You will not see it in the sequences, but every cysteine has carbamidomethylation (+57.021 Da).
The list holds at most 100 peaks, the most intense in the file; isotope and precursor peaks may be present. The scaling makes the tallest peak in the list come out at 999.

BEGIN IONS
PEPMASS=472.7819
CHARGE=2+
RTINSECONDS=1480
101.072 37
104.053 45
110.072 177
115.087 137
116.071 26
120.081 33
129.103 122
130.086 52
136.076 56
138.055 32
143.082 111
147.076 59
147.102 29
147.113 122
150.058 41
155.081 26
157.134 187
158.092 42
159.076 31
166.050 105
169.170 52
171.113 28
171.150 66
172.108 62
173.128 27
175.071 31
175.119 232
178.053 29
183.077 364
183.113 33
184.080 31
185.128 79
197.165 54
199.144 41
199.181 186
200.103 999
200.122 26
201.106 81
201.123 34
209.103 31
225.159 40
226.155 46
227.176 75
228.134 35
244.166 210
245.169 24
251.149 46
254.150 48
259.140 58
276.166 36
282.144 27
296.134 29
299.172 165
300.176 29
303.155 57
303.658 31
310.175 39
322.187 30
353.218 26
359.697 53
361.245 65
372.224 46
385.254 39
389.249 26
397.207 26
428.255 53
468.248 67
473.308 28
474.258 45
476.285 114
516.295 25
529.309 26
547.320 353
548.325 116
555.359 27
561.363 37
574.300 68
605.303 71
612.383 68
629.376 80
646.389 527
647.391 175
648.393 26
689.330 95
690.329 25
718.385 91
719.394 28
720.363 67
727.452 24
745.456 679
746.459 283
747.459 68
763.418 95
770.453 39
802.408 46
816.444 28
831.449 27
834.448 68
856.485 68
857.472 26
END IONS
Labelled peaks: 175.119: y1, 276.166: y2, 389.249: y3, 476.285: y4, 547.320: y5, 646.389: y6, 745.456: y7, 200.103: b2, 299.172: b3, 158.092: y1-NH3, 259.140: y2-NH3, 372.224: y3-NH3, 529.309: y5-H2O, 727.452: y7-H2O, 856.485: y8-NH3, 428.255: y8-H2O++, 183.077: b2-NH3, 282.144: b3-NH3, 172.108: a2, 159.076: internal AS, 171.113: internal VA, 171.150: internal VV-CO, 173.128: internal SL-CO, 183.113: internal SL-H2O, 199.144: internal VV, 201.123: internal SL, 228.134: internal QV, 101.072: immonium Q, 184.080: b2-NH3 isotope, 201.106: b2 isotope, 300.176: b3 isotope, 548.325: y5 isotope, 647.391: y6 isotope, 648.393: y6 2nd isotope, 746.459: y7 isotope, 747.459: y7 2nd isotope
Best hit: AQVVASLTR
Probability: 0.99
Theoretical neutral mass: 943.5451 Da; Matched intensity: 57%; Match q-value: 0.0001; Residues whose order the peaks leave open: A1-Q2

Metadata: Derived from Chlamydomonas reinhardtii. The sample: strain: 21gr (CC-1690, mt+); genotype: wild type; material: cilia. Enzyme: trypsin. Measured on Q Exactive HF (HCD).